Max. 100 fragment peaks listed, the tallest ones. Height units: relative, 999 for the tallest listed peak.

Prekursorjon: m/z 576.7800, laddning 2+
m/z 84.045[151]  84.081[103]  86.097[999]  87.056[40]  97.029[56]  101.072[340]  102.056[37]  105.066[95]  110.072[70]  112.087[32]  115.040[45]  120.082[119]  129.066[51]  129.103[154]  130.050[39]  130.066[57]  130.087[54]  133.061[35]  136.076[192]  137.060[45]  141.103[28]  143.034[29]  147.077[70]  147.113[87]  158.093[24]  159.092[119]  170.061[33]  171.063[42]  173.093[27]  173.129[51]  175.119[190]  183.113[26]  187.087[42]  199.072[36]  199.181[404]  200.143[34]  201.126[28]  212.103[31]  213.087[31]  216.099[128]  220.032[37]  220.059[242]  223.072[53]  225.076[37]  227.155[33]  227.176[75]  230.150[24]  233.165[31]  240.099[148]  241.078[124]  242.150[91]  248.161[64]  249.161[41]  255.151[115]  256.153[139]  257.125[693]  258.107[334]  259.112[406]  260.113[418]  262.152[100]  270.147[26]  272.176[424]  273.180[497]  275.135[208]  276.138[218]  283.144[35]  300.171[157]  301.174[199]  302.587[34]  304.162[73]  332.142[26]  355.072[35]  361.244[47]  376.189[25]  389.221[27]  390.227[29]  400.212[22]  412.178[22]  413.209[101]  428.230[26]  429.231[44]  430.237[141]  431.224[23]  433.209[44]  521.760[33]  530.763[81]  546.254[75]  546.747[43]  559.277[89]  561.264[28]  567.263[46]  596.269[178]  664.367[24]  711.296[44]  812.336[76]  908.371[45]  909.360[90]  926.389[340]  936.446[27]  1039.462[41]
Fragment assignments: imm E-H2O 84.045, imm L/I 86.097, imm N 87.056, imm E 102.056, imm R-NH3 112.087, imm Y 136.076, y1-NH3 158.093, y1 175.119, a2 199.181, b2 227.176, y2 304.162, y3 433.209, y4 596.269, y5 711.296, y6 812.336, y7-H2O 908.371, y7-NH3 909.360, y7 926.389, y8 1039.462
Peptide: IINTDYEER 0.99
Modifications: none
Formula: C49H77N13O19
Intensity explained: 28%
Protein match: phosphoinositide 5-phosphatase (PF3D7_0705500, Q8IC15)
Organism: Plasmodium falciparum
Measured neutral mass: 1151.545 Da
Residues whose order the peaks leave open: none

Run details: Organism of origin: Plasmodium falciparum 3D7. Sample conditions: genotype: episomal PfRbx1-myc expression; treatment: Myc-Trap immunoprecipitation; extract: anti-Myc immunoprecipitate eluate. Cleaved with trypsin. The instrument in this experiment was Q Exactive HF; ions were fragmented by HCD.